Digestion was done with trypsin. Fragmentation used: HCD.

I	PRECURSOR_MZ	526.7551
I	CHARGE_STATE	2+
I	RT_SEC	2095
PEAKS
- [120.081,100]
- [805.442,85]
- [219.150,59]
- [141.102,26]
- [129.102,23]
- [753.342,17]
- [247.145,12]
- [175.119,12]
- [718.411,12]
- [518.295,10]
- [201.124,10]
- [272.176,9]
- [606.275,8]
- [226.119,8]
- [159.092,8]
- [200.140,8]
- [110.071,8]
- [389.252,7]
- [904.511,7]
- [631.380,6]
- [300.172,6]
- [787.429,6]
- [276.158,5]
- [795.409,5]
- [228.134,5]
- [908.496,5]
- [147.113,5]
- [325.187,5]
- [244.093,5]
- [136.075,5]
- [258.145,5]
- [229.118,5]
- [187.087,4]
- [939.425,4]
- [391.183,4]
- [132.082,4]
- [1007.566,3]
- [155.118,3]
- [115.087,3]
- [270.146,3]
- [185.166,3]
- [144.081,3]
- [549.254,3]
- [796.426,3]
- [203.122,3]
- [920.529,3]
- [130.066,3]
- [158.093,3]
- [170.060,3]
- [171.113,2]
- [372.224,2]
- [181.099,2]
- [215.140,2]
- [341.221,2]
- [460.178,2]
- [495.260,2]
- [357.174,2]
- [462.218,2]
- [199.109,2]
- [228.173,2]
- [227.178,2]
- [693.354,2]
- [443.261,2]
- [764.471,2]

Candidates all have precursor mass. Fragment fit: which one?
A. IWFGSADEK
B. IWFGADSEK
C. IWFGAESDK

IWFGSADEK (A). Matching b and y ions: 9 for A, 7 for B and 6 for C.

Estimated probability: 0.99
Ion assignments: 120.081 [imm. F] | 129.102 [y1-H2O] | 147.113 [y1] | 159.092 [imm. W] | 258.145 [y2-H2O] | 272.176 [a2] | 276.158 [y2] | 300.172 [b2] | 391.183 [y3] | 462.218 [y4] | 549.254 [y5] | 606.275 [y6] | 753.342 [y7] | 939.425 [y8]